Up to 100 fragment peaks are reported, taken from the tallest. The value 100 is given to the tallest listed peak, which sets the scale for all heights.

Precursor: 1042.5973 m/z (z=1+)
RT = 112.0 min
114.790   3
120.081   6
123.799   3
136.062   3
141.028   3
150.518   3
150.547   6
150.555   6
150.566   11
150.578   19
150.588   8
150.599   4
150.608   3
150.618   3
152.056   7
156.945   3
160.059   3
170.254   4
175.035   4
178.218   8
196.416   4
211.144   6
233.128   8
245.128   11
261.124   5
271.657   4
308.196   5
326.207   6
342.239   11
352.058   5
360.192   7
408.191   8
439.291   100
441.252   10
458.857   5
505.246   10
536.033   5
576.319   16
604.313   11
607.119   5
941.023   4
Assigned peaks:
- 439.291: y4
- 576.319: a5
- 342.239: y3
- 245.128: int. PF
- 604.313: b5
- 505.246: b4
- 441.252: int. PFPV
- 233.128: a2
- 408.191: b3
- 120.081: imm F
- 211.144: int. PL
- 308.196: int. PPL
- 261.124: b2
Interpretation: YPFPVPPLL (secure, 99%)
Chemical formula: C55H79N9O11
Monoisotopic mass: 1041.5899 Da
Mass error: +0.1 ppm
Intensity explained: 58%
From protein: Double-stranded RNA-binding protein Staufen homolog 1 (STAU1, O95793)
Protein positions: 118-126

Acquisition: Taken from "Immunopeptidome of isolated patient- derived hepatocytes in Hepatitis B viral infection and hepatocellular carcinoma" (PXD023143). The biological source of the sample is Homo sapiens. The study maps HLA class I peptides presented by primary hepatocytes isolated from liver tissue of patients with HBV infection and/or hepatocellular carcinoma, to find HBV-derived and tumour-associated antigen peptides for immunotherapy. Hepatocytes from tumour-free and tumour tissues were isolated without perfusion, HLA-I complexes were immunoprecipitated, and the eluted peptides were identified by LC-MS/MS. HLA-I immunoprecipitation from isolated hepatocytes; peptides eluted with 0.15% TFA, 10 kDa filtered, C18/HLB desalted; nanoLC (50 cm C18, 2 h gradient) on Orbitrap Fusion Lumos, positive mode, DDA with HCD fragmentation. Sample conditions: extract: HLA-I bound peptides (immunoprecipitation). These peptides were analyzed without prior protease digestion. Spectra from Orbitrap Fusion Lumos, fragmentation method HCD.